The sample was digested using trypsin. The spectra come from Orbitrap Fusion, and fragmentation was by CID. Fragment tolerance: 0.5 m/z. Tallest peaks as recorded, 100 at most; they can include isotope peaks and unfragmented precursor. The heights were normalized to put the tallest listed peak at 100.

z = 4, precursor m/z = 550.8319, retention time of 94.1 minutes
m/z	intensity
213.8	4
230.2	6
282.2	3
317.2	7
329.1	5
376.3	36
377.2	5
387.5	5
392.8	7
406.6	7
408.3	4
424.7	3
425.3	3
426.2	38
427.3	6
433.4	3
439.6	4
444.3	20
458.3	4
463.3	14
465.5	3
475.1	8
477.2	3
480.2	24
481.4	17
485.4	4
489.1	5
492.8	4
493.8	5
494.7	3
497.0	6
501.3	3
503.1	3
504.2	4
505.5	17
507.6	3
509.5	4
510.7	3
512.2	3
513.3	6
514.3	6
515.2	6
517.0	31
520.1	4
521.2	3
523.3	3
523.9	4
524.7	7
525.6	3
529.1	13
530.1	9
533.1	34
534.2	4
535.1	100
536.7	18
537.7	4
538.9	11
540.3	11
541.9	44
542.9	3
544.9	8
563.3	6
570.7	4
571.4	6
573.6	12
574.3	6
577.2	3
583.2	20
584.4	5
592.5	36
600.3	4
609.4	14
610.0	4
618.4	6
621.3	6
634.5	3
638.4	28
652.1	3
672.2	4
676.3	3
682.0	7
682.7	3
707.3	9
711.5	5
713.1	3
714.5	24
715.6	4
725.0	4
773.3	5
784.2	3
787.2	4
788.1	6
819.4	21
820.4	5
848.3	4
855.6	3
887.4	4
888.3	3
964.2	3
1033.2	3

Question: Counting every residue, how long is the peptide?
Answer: The peptide has 16 residues.

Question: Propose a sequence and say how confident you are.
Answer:
* (tmt)-GILAEM(ox)K(tmt)PLPLHPPGR (prob. 0.99)

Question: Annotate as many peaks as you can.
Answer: 426.2: y4, 563.3: y5, 609.4: b7^2, 714.5: b9^2, 819.4: b11^2, 592.5: b12^3, 485.4: a3, 427.3: y4 M+1

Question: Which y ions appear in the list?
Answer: y4 and y5.

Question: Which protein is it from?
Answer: Carbohydrate sulfotransferase 14 (CHST14, Q8NCH0), residues 63 to 78.